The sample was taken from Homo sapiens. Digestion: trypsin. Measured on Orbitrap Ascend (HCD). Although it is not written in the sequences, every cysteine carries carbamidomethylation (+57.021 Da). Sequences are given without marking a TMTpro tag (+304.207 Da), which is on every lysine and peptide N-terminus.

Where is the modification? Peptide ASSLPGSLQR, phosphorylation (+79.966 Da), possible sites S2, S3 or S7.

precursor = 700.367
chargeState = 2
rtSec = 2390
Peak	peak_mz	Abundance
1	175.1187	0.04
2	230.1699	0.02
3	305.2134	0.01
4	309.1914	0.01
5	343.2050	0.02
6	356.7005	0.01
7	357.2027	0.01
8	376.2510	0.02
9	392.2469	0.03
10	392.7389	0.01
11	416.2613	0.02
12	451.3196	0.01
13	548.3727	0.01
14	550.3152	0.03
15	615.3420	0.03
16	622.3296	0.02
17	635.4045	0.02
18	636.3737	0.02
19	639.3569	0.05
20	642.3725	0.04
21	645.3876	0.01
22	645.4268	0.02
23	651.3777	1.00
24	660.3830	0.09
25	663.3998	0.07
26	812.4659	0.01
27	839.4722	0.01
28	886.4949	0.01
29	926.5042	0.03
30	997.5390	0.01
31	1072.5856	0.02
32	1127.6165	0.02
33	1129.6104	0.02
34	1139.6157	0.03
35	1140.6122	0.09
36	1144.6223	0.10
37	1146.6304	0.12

The ion evidence from b(3) at 550.3152 and b(4) at 663.3998 matches a modified S7 and not a modification on S3. S7 fits b(3) at 550.3152 and b(4) at 663.3998; the alternative, S2, fails to. site: S7 | peptide: ASSLPGS[Phospho]LQR.

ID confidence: 0.99
Annotation: 175.1187 y(1) | 305.2134 intact tag | 376.2510 b(1) | 416.2613 y(3) | 550.3152 b(3) | 635.4045 a(4) | 639.3569 y(6)-H3PO4 | 645.3876 b(4)-H2O | 651.3777 prec-H3PO4 2+ | 663.3998 b(4) | 839.4722 y(8)-H3PO4 | 886.4949 b(7)-H3PO4 | 926.5042 y(9)-H3PO4